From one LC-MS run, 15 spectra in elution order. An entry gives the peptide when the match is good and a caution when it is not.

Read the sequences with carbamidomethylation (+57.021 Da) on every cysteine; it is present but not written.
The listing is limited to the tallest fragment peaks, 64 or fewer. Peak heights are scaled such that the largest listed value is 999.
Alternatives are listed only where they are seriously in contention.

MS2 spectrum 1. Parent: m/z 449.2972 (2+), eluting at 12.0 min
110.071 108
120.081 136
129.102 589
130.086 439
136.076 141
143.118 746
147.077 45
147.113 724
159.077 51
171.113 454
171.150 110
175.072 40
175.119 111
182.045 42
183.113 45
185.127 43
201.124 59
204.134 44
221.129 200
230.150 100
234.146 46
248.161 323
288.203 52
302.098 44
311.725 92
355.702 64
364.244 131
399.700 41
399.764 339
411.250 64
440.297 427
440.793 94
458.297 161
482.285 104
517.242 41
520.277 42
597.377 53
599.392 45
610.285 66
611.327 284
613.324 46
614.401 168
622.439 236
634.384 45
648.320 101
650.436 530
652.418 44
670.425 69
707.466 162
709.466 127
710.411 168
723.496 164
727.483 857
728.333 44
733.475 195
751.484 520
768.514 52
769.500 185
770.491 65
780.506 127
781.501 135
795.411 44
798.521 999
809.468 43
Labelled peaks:
147.113,y1 +K
248.161,y2 +T
458.297,y4 +PL
614.401,y5 +R
727.483,y6 +L
364.244,y6²⁺
798.521,y7 +A
399.764,y7²⁺
171.113,b2 +VA
440.297,b4 +LR
650.436,b6 +PL
751.484,b7 +T
129.102,y1-H2O
130.086,y1-NH3
230.150,y2-H2O
597.377,y5-NH3
709.466,y6-H2O
780.506,y7-H2O
781.501,y7-NH3
733.475,b7-H2O
143.118,a2
622.439,a6
185.127,int. AL
Leading candidate: VALRPLTK
Est. probability: 99%
Mods: none; Explained intensity: 71%; Bonds covered: 6 of 7; Residues the ladder does not order: P5-L6

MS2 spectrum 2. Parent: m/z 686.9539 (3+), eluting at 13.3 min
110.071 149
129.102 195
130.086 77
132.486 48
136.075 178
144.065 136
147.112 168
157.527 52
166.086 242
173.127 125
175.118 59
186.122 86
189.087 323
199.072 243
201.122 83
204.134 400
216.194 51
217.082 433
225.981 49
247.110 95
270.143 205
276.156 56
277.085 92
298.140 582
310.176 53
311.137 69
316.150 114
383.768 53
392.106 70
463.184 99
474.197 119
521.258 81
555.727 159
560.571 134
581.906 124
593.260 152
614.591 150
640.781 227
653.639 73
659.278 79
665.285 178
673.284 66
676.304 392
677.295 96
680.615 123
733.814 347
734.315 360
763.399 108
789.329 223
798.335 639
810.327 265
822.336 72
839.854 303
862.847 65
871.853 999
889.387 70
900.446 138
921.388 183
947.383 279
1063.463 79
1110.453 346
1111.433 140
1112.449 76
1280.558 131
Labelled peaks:
147.112,y1 +K
204.134,y2 +G
521.258,y5 +STE
810.327,y7 +CE
947.383,y8 +H
474.197,y8²⁺
1110.453,y9 +Y
555.727,y9²⁺
1280.558,y11 +GI
640.781,y11²⁺
676.304,y12²⁺ +A
733.814,y13²⁺ +D
798.335,y14²⁺ +E
871.853,y15²⁺ +M(+15.99)
921.388,y16²⁺ +V
614.591,y16³⁺
217.082,b2 +DT
316.150,b3 +V
463.184,b4 +M(+15.99)
129.102,y1-H2O
130.086,y1-NH3
186.122,y2-H2O
789.329,y14-H2O²⁺
839.854,y15-CH4SO²⁺
862.847,y15-H2O²⁺
889.387,y16-CH4SO²⁺
199.072,b2-H2O
298.140,b3-H2O
189.087,a2
665.285,p-CH4SO³⁺
680.615,p-H2O³⁺
173.127,int. TV-CO
201.122,int. TV
247.110,int. VM(+15.99)
277.085,int. M(+15.99)E
110.071,imm(H)
136.075,imm(Y)
734.315,y13²⁺ isotope
Leading candidate: DTVM(+15.99)EDAGIYHCESTEGK selected as M+1
Est. probability: 99%
Mods: oxidation on M4; Explained intensity: 79%; Bonds covered: 12 of 17; Residues the ladder does not order: D1-T2, G8-I9, C12-E13, S14-E16

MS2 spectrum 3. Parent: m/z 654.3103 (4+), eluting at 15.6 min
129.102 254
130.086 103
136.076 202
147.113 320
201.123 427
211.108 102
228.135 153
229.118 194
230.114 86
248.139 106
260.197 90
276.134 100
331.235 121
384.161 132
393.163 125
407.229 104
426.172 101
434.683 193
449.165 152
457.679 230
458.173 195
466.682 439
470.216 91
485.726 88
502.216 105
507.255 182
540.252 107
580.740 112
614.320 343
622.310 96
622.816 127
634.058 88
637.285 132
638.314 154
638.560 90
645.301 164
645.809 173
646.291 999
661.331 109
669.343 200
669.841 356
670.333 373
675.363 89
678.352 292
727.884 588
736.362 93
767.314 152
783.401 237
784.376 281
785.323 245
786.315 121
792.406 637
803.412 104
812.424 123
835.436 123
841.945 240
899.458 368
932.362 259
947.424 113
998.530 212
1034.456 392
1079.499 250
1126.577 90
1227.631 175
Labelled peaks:
147.113,y1 +K
260.197,y2 +L
331.235,y3 +A
675.363,y6 +NTE
812.424,y7 +H
899.458,y8 +S
998.530,y9 +V
1126.577,y10 +Q
1227.631,y11 +T
614.320,y11²⁺
678.352,y12²⁺ +Q
727.884,y13²⁺ +V
792.406,y14²⁺ +E
841.945,y15²⁺ +V
785.323,b6
393.163,b6²⁺
932.362,b7 +M(+15.99)
466.682,b7²⁺
580.740,b9²⁺ +VE
129.102,y1-H2O
130.086,y1-NH3
669.343,y12-H2O²⁺
669.841,y12-NH3²⁺
783.401,y14-H2O²⁺
767.314,b6-H2O
384.161,b6-H2O²⁺
457.679,b7-H2O²⁺
458.173,b7-NH3²⁺
276.134,a2
638.314,p-CH4SO⁴⁺
201.123,int. VE-CO
211.108,int. VE-H2O
228.135,int. VQ
229.118,int. VE
230.114,int. QT
638.560,p-CH4SO⁴⁺ isotope
Leading candidate: TW(+15.99)HESQM(+15.99)VEVQTQVSHNTEALK
Est. probability: 60%
Also possible: TWH(+15.99)ESQM(+15.99)VEVQTQVSHNTEALK (prob. 5%)

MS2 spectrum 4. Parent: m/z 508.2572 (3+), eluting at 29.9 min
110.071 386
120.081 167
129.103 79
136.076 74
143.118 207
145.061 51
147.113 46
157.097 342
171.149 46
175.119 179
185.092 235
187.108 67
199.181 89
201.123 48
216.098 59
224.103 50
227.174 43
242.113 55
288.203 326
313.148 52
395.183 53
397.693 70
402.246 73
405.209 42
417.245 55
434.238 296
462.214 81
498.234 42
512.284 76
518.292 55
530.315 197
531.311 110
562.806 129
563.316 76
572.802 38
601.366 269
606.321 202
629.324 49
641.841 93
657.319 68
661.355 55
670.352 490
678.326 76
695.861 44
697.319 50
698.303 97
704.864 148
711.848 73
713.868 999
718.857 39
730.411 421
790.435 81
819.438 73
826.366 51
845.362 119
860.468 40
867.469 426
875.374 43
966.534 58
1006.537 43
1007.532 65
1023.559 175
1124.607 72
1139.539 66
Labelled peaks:
175.119,y1 +R
288.203,y2 +L
402.246,y3 +N
530.315,y4 +Q
730.411,y6 +TV
1006.537,y8 +FE
187.108,a2
110.071,imm(H)
120.081,imm(F)
136.076,imm(Y)
1007.532,y8 isotope
Leading candidate: VDYHFETVQNLR selected as M+2
Est. probability: 99%
Mods: none; Explained intensity: 24%; Bonds covered: 6 of 11; Residues the ladder does not order: V1-H4, F5-E6, T7-V8

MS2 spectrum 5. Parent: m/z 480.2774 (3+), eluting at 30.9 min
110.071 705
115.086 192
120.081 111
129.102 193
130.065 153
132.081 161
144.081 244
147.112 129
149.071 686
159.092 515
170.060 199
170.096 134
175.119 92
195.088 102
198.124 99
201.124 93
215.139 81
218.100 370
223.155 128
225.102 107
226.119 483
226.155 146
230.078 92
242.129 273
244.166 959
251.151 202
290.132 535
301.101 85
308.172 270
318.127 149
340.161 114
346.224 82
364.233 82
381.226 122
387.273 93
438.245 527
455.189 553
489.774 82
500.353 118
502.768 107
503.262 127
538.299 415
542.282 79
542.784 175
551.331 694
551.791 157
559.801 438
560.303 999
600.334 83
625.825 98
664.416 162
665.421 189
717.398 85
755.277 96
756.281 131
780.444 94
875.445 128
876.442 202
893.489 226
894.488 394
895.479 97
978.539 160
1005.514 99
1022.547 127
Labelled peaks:
175.119,y1 +R
387.273,y3 +LV
500.353,y4 +I
978.539,y8
489.774,y8²⁺
538.299,y9²⁺ +P
251.151,b2 +HL
364.233,b3 +L
346.224,b3-H2O
223.155,a2
110.071,imm(H)
Leading candidate: HLLPPDEHILVR
Est. probability: 75%

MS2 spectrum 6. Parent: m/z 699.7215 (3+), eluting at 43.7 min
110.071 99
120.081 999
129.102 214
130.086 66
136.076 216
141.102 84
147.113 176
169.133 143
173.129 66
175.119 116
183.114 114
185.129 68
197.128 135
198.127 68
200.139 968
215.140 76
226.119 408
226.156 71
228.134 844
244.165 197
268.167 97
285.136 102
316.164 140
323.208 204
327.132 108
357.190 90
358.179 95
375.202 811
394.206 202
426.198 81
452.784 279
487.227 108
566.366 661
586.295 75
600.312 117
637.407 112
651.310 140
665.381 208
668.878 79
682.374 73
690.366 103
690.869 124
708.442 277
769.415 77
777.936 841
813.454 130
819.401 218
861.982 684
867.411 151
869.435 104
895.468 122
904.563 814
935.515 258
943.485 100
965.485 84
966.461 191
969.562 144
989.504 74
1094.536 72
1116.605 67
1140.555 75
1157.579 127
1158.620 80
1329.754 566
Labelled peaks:
147.113,y1 +K
244.165,y2 +P
566.366,y5 +PPK
637.407,y6 +A
708.442,y7 +A
904.563,y9 +PV
452.784,y9²⁺
1329.754,y13
665.381,y13²⁺
777.936,y15²⁺ +PQ
813.454,y16²⁺ +A
861.982,y17²⁺ +P
935.515,y18²⁺ +F
228.134,b2 +NL
375.202,b3 +F
1094.536,b10
129.102,y1-H2O
130.086,y1-NH3
226.156,y2-H2O
769.415,y15-NH3²⁺
357.190,b3-H2O
358.179,b3-NH3
200.139,a2
169.133,int. VP-CO
197.128,int. VP
226.119,int. PQ
268.167,int. PVA
316.164,int. FPA
323.208,int. PPK
327.132,int. PN(+0.98)N
394.206,int. PAPQ
426.198,int. PN(+0.98)NV
651.310,int. PQPN(+0.98)NV
120.081,imm(F)
Leading candidate: NLFPAPQPN(+0.98)NVPVAAPPKPK
Est. probability: 50%
Also possible: NLFPAPQPNN(+0.98)VPVAAPPKPK (prob. 45%)

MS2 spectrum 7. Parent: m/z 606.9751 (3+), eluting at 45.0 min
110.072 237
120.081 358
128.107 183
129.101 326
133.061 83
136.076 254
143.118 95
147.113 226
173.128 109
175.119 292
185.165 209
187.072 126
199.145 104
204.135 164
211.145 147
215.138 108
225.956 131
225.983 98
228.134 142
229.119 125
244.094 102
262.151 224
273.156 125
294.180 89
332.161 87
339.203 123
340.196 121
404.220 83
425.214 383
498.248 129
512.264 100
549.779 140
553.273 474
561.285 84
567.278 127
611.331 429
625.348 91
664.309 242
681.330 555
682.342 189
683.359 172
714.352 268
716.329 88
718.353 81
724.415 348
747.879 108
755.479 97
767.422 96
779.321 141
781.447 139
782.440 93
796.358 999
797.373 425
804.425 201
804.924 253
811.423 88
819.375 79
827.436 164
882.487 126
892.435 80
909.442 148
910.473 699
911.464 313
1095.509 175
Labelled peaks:
175.119,y1 +R
262.151,y2 +S
425.214,y3 +Y
553.273,y4 +Q
681.330,y5 +Q
796.358,y6 +D
909.442,y7 +I
1095.509,y9 +GE
498.248,b4
611.331,b5 +L
724.415,b6 +L
910.473,b8 +GE
664.309,y5-NH3
332.161,y5-H2O²⁺
561.285,b10-NH3²⁺
882.487,a8
187.072,int. GE
228.134,int. NL
229.119,int. ID
244.094,int. DQ
512.264,int. FHNL
110.072,imm(H)
120.081,imm(F)
136.076,imm(Y)
Leading candidate: VFHNLLGEIDQQYSR
Est. probability: 99%
Mods: none; Explained intensity: 53%; Bonds covered: 10 of 14; Specificity: one end was not made by the enzyme; Residues the ladder does not order: V1-N4, G7-E8

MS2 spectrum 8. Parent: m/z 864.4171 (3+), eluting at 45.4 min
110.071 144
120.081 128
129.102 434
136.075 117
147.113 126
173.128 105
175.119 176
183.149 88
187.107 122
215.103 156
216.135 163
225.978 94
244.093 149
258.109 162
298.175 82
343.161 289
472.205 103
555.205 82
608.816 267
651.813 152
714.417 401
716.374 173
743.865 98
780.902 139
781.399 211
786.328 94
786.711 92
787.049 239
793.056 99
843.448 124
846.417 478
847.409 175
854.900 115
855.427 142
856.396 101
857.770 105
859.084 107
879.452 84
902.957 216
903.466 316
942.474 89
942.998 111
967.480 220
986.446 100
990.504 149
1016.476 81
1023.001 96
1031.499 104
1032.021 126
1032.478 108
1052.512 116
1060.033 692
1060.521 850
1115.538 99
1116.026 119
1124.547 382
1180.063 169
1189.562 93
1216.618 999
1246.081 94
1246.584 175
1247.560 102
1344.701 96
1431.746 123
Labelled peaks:
175.119,y1 +R
714.417,y6
843.448,y7 +E
1216.618,y10 +PEF
608.816,y10²⁺
1344.701,y11 +K
1431.746,y12 +S
716.374,y12²⁺
780.902,y13²⁺ +E
846.417,y14²⁺ +M
902.957,y15²⁺ +L
967.480,y16²⁺ +E
1031.499,y17²⁺ +Q
1060.033,y18²⁺ +G
1124.547,y19²⁺ +E
1246.081,y21²⁺ +DQ
215.103,b2 +VD
343.161,b3 +Q
472.205,b4 +E
786.328,b7 +GQE
1023.001,y17-NH3²⁺
1115.538,y19-H2O²⁺
1116.026,y19-NH3²⁺
1180.063,y20-NH3²⁺
187.107,a2
216.135,int. SK
244.093,int. DQ
258.109,int. QE
120.081,imm(F)
781.399,y13²⁺ isotope
903.466,y15²⁺ isotope
1246.584,y21²⁺ isotope
Leading candidate: VDQEGQELMESKPEFEPIVTER selected as M+1
Est. probability: 99%
Mods: none; Explained intensity: 61%; Bonds covered: 15 of 21; Residues the ladder does not order: P13-F15, P17-E21

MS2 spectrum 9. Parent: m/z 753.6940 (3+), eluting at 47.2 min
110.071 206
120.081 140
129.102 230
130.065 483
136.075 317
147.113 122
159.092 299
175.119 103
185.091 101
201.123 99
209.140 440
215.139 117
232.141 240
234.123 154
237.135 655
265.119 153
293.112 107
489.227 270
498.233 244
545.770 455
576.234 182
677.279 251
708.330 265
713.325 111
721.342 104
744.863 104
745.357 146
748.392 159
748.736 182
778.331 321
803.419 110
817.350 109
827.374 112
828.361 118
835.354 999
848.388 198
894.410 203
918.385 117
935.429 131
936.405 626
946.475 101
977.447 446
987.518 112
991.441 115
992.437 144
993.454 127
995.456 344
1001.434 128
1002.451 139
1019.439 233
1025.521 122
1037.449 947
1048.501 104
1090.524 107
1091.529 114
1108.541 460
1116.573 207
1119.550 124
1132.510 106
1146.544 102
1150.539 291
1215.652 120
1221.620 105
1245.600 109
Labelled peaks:
175.119,y1 +R
232.141,y2 +G
576.234,y5 +NDD
677.279,y6 +T
778.331,y7 +T
835.354,y8 +G
936.405,y9 +T
1037.449,y10 +T
1150.539,y11 +I
237.135,b2 +HV
708.330,b7
894.410,b8 +W
995.456,b9 +T
498.233,b9²⁺
1108.541,b10 +L
1221.620,b11 +I
817.350,y8-H2O
918.385,y9-H2O
1019.439,y10-H2O
1245.600,y12-H2O
977.447,b9-H2O
489.227,b9-H2O²⁺
1090.524,b10-H2O
545.770,b10-H2O²⁺
209.140,a2
185.091,int. PS
215.139,int. TL
110.071,imm(H)
159.092,imm(W)
1091.529,b10-H2O isotope
Leading candidate: HVPSTDAWTLITTGTTNDDGR selected as M+1
Est. probability: 99%
Mods: none; Explained intensity: 65%; Bonds covered: 13 of 20; Residues the ladder does not order: H1-V2, P3-A7, N17-D19

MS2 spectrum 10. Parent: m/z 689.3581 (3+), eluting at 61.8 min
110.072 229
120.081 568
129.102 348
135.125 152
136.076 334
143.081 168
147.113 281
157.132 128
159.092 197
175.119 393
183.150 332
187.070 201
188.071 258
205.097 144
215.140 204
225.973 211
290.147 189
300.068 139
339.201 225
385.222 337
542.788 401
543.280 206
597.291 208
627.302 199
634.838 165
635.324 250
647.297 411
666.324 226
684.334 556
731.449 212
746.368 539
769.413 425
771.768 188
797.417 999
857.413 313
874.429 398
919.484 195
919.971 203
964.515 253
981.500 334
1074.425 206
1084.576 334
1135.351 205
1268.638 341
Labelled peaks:
175.119,y1 +R
290.147,y2 +D
647.297,y5 +IED
746.368,y6 +V
874.429,y7 +Q
1084.576,y9 +PI
542.788,y9²⁺
1268.638,y11 +PS
634.838,y11²⁺
385.222,b3 +RLD
597.291,b5 +PD
684.334,b6 +S
797.417,b7 +I
981.500,b9 +PS
857.413,y7-NH3
666.324,b6-H2O
339.201,int. PIQ
Leading candidate: RLDPDSIPSPIQVIEDDR selected as M+1
Est. probability: 99%
Mods: none; Explained intensity: 50%; Bonds covered: 10 of 17; Residues the ladder does not order: R1-D3, P4-D5, P8-S9, P10-I11, I14-D16

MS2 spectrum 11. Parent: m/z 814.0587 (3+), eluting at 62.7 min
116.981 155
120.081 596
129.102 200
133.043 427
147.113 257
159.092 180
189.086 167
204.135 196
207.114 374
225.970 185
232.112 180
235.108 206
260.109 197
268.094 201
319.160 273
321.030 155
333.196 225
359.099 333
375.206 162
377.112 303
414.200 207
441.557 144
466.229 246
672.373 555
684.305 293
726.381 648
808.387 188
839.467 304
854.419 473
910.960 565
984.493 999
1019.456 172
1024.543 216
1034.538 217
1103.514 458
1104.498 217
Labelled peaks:
147.113,y1 +K
204.135,y2 +G
319.160,y3 +D
466.229,y4 +F
726.381,y6 +FI
839.467,y7 +I
1024.543,y9 +GQ
235.108,b2 +FS
129.102,y1-H2O
207.114,a2
808.387,p-NH3³⁺
414.200,int. DGQI
120.081,imm(F)
Leading candidate: FSPN(+0.98)GNHFVTAGADGQIFIFDGK
Est. probability: 75%
Also possible: FSPNGN(+0.98)HFVTAGADGQIFIFDGK (prob. 15%)

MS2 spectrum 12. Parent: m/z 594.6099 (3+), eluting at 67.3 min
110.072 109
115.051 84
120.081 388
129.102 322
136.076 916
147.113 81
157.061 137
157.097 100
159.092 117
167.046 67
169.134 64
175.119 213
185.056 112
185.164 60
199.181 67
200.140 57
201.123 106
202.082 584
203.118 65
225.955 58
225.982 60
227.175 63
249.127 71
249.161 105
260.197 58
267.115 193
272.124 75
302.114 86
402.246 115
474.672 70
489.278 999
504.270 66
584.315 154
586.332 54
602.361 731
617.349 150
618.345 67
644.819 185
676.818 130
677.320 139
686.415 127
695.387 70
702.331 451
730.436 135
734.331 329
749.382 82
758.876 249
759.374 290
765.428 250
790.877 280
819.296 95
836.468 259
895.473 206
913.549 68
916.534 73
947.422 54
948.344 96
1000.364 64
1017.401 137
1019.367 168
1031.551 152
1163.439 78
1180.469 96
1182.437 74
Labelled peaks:
175.119,y1 +R
402.246,y3 +NL
489.278,y4 +S
602.361,y5 +I
765.428,y6 +Y
836.468,y7 +A
676.818,y11²⁺
734.331,y12²⁺ +D
790.877,y13²⁺ +I
202.082,b2 +SN
1017.401,b9
1180.469,b10 +Y
644.819,y11-CH4SO²⁺
702.331,y12-CH4SO²⁺
758.876,y13-CH4SO²⁺
185.056,b2-NH3
1000.364,b9-NH3
1163.439,b10-NH3
201.123,int. IS
120.081,imm(F)
136.076,imm(Y)
677.320,y11²⁺ isotope
759.374,y13-CH4SO²⁺ isotope
Leading candidate: SNIDAM(+15.99)FEAYISNLR with a sodium ion in place of a proton (+21.982 Da) (unlocalised)
Est. probability: 90%

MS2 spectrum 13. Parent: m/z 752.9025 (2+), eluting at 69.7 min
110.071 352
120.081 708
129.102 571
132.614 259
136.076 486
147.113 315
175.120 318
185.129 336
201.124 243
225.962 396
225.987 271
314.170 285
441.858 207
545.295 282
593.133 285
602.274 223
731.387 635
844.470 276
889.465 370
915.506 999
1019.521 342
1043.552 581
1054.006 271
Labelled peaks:
175.120,y1 +R
545.295,y4 +EQI
731.387,y5 +W
844.470,y6 +L
915.506,y7 +A
1043.552,y8 +Q
185.129,b2 +LA
314.170,b3 +E
120.081,imm(F)
Leading candidate: LAEFQALWEQIR selected as M+1
Est. probability: 99%
Mods: none; Explained intensity: 49%; Bonds covered: 8 of 11; Residues the ladder does not order: L1-A2, E9-I11

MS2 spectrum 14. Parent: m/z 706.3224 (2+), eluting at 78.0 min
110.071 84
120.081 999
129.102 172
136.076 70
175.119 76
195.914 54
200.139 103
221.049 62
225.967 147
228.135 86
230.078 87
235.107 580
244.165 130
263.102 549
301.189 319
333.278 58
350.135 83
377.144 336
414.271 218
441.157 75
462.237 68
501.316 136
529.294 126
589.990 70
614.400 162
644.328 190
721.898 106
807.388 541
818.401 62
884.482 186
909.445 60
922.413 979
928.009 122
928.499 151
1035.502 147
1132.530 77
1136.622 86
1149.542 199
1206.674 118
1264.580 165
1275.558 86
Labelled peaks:
244.165,y2 +PK
301.189,y3 +G
414.271,y4 +I
529.294,y5 +D
644.328,y6 +D
807.388,y7 +Y
922.413,y8 +D
1035.502,y9 +L
1149.542,y10 +N
1264.580,y11 +D
263.102,b2 +FD
377.144,b3 +N
129.102,y1-H2O
1132.530,y10-NH3
235.107,a2
200.139,int. NL-CO
228.135,int. NL
230.078,int. DN
120.081,imm(F)
136.076,imm(Y)
Leading candidate: FDNLDYDDIGPK
Est. probability: 99%
Mods: none; Explained intensity: 75%; Bonds covered: 10 of 11; Specificity: one end was not made by the enzyme; Residues the ladder does not order: P11-K12

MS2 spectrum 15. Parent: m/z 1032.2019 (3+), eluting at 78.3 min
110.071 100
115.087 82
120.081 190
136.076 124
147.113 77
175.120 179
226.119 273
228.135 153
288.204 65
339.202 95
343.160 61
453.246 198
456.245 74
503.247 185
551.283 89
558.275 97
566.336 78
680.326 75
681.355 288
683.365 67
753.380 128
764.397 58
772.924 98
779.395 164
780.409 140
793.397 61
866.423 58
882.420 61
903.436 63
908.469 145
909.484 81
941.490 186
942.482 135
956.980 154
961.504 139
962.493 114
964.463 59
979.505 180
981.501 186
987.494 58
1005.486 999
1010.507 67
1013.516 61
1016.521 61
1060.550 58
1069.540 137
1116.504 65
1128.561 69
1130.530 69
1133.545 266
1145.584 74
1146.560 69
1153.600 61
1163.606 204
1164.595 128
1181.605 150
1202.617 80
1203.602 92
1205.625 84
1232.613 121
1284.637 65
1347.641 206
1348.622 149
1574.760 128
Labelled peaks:
175.120,y1 +R
288.204,y2 +I
793.397,y6
1005.486,y8 +PD
503.247,y8²⁺
1133.545,y9 +Q
1232.613,y10 +V
1347.641,y11 +D
1574.760,y13 +NL
908.469,y15²⁺ +QI
956.980,y16²⁺ +P
1013.516,y17²⁺ +L
753.380,b7
882.420,b8 +E
981.501,b9 +V
1181.605,b11 +SL
941.490,y8-CH4SO
1069.540,y9-CH4SO
1116.504,y9-NH3
558.275,y9-H2O²⁺
964.463,b9-NH3
1163.606,b11-H2O
1164.595,b11-NH3
226.119,int. PQ
228.135,int. NI
339.202,int. LPQ
343.160,int. NLD
453.246,int. PQIN
456.245,int. NIEV
551.283,int. PPENI
680.326,int. PPENIE
681.355,int. PQINLD
Leading candidate: TTPPENIEVSLPQINLDVQPDMNM(+15.99)LIR selected as M+1
Est. probability: 45%
Also possible: TTPPENIEVSLPQINLDVQPDM(+15.99)NMLIR selected as M+1 (prob. 45%)

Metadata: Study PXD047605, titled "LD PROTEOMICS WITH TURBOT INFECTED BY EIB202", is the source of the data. Taxon: Scophthalmus maximus. Recorded for this sample: material: liver lipid droplets; time: 48 hours post-injection; treatment: PBS injection (control). Cleaved with trypsin. MS/MS on Q Exactive HF, fragmentation by HCD.